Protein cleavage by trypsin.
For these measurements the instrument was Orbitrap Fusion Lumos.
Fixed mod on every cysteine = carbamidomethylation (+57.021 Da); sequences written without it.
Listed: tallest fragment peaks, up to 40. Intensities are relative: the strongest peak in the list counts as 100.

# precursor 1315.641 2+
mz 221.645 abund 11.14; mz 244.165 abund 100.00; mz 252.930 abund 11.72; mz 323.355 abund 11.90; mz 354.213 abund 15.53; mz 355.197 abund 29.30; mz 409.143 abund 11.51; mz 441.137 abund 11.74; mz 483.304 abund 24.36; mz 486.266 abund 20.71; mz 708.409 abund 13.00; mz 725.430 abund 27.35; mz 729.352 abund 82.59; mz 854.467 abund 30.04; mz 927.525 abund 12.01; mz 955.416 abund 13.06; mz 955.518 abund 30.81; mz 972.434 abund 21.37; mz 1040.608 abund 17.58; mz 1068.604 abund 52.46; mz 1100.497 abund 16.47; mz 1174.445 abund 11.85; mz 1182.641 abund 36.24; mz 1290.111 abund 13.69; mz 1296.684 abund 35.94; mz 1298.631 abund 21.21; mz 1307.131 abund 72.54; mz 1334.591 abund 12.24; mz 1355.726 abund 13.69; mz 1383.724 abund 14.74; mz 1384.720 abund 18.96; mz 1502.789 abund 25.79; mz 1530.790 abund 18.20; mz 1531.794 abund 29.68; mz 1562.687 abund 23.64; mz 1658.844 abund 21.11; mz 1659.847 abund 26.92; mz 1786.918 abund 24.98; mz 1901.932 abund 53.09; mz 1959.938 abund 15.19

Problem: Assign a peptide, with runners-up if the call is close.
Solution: LVNRLEETINNSFQQDGGENQPK
Confidence: 0.99
Competing matches: none found

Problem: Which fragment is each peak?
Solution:
244.17  y2
354.21  y3-H2O
355.20  y3-NH3
483.30  b4
486.27  y4
708.41  b6-NH3
725.43  b6
729.35  y7
854.47  b7
927.53  a8
955.42  y9-NH3
955.52  b8
972.43  y9
1040.61  a9
1068.60  b9
1100.50  y10
1182.64  b10
1296.68  b11
1307.13  p-NH3++
1334.59  y12
1355.73  a12
1383.72  b12
1384.72  b12 iso1
1502.79  a13
1530.79  b13
1531.79  b13 iso1
1562.69  y14
1658.84  b14
1659.85  b14 iso1
1786.92  b15
1901.93  b16

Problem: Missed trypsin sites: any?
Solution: 1, C-terminal to R4.